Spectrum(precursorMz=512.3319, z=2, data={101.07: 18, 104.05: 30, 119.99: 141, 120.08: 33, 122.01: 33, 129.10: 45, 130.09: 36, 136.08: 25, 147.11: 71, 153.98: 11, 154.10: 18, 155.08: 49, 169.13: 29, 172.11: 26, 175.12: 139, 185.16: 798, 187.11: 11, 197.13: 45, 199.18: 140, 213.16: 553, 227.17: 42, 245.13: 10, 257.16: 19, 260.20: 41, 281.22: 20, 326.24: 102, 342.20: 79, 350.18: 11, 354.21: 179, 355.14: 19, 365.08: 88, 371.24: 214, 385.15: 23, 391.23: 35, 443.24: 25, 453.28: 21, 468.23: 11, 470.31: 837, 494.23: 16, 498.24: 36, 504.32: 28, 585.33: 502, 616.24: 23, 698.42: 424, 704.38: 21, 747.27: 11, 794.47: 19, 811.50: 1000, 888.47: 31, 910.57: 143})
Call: IVLLDVPVR (prob. 99%)
PTMs: none
Chemical formula: C48H86N12O12
Error: +0.4 ppm
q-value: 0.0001
Protein: Integrin alpha-IIb (ITGA2B, P08514)
Precursor neutral mass: 1022.649 Da
Fragment ions: {"int VP-CO": 169.13, "y1": 175.12, "a2": 185.16, "int VP": 197.13, "int LL-CO": 199.18, "b2": 213.16, "int LL": 227.17, "y2-NH3": 257.16, "b3": 326.24, "int LLD": 342.20, "y3-NH3": 354.21, "y3": 371.24, "y4-NH3": 453.28, "y4": 470.31, "y5": 585.33, "y6": 698.42, "y7-NH3": 794.47, "y7": 811.50, "y8": 910.57}

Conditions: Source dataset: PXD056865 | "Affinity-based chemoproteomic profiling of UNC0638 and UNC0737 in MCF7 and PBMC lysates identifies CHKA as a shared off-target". Derived from Homo sapiens. Sample details: strain: peripheral blood mononuclear cells; material: whole cell lysate; extract: affinity pull-down on immobilised UNC0965 (biotinylated UNC0638). Protease for the digest: trypsin. The peptides were measured on Q Exactive. Note that fragments of known charge are reported as if singly charged.